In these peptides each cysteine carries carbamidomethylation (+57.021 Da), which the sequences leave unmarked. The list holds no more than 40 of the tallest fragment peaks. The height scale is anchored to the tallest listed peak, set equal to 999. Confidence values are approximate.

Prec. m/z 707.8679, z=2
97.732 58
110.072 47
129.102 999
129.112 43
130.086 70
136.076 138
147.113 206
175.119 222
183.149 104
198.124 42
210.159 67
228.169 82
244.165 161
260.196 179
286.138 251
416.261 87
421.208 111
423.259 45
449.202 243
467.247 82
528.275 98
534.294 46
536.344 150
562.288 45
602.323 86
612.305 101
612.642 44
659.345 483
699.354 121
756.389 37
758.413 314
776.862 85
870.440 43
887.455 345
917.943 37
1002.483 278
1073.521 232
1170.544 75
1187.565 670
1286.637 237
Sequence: KVNADEVGGEALGR
Conf.: 99%
Modified residues: none | Molecular formula: C58H99N19O22 | Calculated mass: 1413.7212 Da | Mass error: +0.0 ppm | Share of listed intensity explained: 57% | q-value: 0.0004 | Observed mass: 1413.721 Da | Order not fixed by the main ion series: A11-G13
Peak annotations:
ion	m/z
R immonium	129.11
y(1)	175.12
b(2)-H2O	210.16
b(2)	228.17
EVG internal	286.14
y(4)	416.26
b(5)	528.28
y(6)	602.32
b(13)-NH3++	612.31
y(7)	659.35
precursor-NH3++	699.35
b(7)	756.39
y(8)	758.41
b(9)	870.44
y(9)	887.46
y(10)	1002.48
y(11)	1073.52
y(12)-NH3	1170.54
y(12)	1187.57
y(13)	1286.64

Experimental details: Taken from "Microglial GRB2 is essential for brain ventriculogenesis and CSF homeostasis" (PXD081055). The sample analysed here came from Mus musculus. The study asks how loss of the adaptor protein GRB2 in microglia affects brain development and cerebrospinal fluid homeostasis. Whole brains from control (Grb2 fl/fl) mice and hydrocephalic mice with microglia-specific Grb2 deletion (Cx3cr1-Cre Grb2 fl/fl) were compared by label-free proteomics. Conditions of this sample: material: whole brain; genotype: microglia-specific Grb2 knockout (Cx3cr1-Cre Grb2 fl/fl); health: hydrocephalus. The proteins were cleaved with trypsin. Data were collected with HCD fragmentation on Q Exactive Plus.